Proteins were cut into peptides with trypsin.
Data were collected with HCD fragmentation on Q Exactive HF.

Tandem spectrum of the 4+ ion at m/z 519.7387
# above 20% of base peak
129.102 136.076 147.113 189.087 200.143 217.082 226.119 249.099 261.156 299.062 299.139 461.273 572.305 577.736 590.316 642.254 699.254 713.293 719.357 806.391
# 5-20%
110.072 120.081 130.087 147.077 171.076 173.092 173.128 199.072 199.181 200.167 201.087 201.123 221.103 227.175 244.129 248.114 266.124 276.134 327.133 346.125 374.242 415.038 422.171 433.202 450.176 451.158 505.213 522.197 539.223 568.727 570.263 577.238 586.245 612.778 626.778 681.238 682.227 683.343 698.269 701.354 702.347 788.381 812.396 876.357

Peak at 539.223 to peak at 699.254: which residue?
Between the peaks lies a gap of 160.031, matching cysteine (C) with carbamidomethylation, for which the residue mass is 160.031.

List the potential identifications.
  QHSDAC(+57.02)KAESGVSEESLNK (99%)

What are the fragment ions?
129.10: y1-H2O, 590.32: y5, 261.16: y2, 806.39: y7, 461.27: y4, 217.08: int(ES), 189.09: int(ES-CO), 249.10: b2-NH3, 719.36: y6, 147.11: y1, 699.25: b6, 572.31: y5-H2O, 577.74: b11-NH3 2+, 577.24: b11-H2O 2+, 244.13: y2-NH3, 522.20: b5-NH3, 374.24: y3, 682.23: b6-NH3, 586.25: b11 2+, 248.11: b2-H2O, 199.07: int(ES-H2O), 451.16: b4-NH3, 130.09: y1-NH3, 701.35: y6-H2O, 788.38: y7-H2O, 539.22: b5, 201.09: int(AE), 110.07: immonium H, 173.13: int(SL-CO), 266.12: b2, 346.13: int(SEE), 681.24: b6-H2O, 173.09: int(AE-CO), 505.21: b9-H2O 2+, 626.78: b12-H2O 2+, 450.18: b4-H2O, 201.12: int(SL)

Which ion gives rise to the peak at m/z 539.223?
It is b5 at m/z 539.223: the first 5 residues (QHSDA), charge 1+.